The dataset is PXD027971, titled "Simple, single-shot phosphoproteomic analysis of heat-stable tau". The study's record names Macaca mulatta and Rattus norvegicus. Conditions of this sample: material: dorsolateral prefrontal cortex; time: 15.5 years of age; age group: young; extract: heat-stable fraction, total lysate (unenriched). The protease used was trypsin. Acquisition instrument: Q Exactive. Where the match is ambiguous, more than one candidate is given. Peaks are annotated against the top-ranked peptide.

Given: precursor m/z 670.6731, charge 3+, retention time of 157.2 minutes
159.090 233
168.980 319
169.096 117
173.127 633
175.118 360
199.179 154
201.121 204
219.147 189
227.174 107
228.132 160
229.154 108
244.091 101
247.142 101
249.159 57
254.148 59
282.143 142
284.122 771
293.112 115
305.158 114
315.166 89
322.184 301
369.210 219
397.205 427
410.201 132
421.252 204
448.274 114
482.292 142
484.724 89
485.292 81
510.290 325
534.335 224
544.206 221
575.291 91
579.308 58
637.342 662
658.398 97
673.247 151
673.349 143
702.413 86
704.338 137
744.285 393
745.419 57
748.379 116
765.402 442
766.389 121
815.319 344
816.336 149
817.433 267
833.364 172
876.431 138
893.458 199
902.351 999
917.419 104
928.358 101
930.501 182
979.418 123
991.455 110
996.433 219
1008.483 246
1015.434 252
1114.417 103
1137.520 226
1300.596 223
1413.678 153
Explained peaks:
175.12: y1
322.18: y2
421.25: y3
534.34: y4
637.34: y5
765.40: y6
893.46: y7
1008.48: y8
1137.52: y9
1300.60: y10
1413.68: y11
201.12: b2
369.21: b4
305.16: y2-NH3
748.38: y6-NH3
876.43: y7-NH3
991.46: y8-NH3
579.31: b6-H2O
173.13: a2
284.12: internal-PAD
397.21: internal-LPAD
510.29: internal-PADIL
673.35: internal-PADILY
Possible sequences: {"SLPADILYEDQQCLVFR": 0.99}
Molecular formula: C90H140N22O28S | Calculated mass: 2008.9928 Da | Mass error: +2.3 ppm | Intensity explained: 48% | Bond coverage: 13 of 16